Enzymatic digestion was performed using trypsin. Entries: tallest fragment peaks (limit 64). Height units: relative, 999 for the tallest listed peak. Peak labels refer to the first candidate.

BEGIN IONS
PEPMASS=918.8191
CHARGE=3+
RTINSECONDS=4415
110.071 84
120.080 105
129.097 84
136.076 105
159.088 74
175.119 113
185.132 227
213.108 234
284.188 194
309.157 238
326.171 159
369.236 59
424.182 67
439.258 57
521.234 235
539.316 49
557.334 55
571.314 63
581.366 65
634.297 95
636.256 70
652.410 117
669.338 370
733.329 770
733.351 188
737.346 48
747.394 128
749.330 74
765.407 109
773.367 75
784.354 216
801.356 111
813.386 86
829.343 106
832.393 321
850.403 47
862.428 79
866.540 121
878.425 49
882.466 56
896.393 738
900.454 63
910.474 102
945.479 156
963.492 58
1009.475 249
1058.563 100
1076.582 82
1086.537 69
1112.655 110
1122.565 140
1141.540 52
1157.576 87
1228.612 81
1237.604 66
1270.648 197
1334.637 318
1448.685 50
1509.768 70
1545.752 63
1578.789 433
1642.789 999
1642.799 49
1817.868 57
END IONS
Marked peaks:
  136.076 immonium Y
  175.119 y1
  185.132 b2
  309.157 PPN internal
  326.171 LDP internal
  424.182 DPPN internal
  439.258 PDLI internal
  521.234 PPNPD internal
  581.366 b6-H2O
  652.410 b7-H2O
  733.329 y6
  773.367 y13++
  813.386 y14-NH3++
  832.393 y7-CH4SO
  866.540 b9-H2O
  896.393 y7
  945.479 y8-CH4SO
  1009.475 y8
  1058.563 y9-CH4SO
  1112.655 b11
  1122.565 y9
  1237.604 y10
  1270.648 y11-CH4SO
  1334.637 y11
  1448.685 y12
  1545.752 y13
  1578.789 y14-CH4SO
  1642.789 y14
Proposed sequence: LAVLTTALTLDPPNPDLIYPAM(ox)QDR, 90%
Matched intensity: 64% | Backbone bonds with an ion: 11 of 24 | Neutral mass: 2753.435 Da